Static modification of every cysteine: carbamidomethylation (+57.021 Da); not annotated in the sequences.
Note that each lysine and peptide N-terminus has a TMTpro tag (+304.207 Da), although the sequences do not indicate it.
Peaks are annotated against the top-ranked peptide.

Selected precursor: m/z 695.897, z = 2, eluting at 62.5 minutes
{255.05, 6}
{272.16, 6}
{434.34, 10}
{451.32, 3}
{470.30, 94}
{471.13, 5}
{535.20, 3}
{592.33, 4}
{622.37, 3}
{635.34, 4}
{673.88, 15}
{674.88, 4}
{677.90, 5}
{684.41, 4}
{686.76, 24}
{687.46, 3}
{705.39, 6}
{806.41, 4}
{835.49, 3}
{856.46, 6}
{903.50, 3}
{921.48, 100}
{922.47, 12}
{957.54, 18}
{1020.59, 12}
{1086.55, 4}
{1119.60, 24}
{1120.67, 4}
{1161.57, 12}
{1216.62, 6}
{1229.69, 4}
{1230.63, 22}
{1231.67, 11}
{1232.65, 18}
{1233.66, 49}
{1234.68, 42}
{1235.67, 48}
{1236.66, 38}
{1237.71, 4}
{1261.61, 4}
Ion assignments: 921.48 (b6); 470.30 (y4); 686.76 (p-H2O^2+); 1119.60 (b8); 957.54 (y9); 1020.59 (b7); 922.47 (b6 isotope); 434.34 (b1); 272.16 (y2); 856.46 (y8); 255.05 (y2-NH3); 705.39 (b4); 1216.62 (b9); 471.13 (y4 isotope); 806.41 (b5); 592.33 (b3); 1120.67 (b8 isotope); 535.20 (b2); 903.50 (b6-H2O)
Possible identities:
* ETGLTDVVPR, 99%
Monoisotopic mass: 1389.7788 Da | Share of listed intensity explained: 53% | Backbone bonds with an ion: 9 of 9 | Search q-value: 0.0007 | Source protein: Exodeoxyribonuclease III (KY5_6655, A0A291QJP9) | Taxon: Streptomyces formicae | Measured neutral mass: 1389.779 Da | Order taken from the database: none

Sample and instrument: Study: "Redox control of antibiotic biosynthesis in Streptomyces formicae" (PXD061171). Taxon: Streptomyces formicae. Sample details: material: whole-cell biomass; medium: SFM agar; time: 5 days growth. The peptides come from proteins digested with trypsin. Spectra were acquired by CID fragmentation; the instrument was Orbitrap Eclipse. Expect fragment mass errors of up to 0.5 m/z.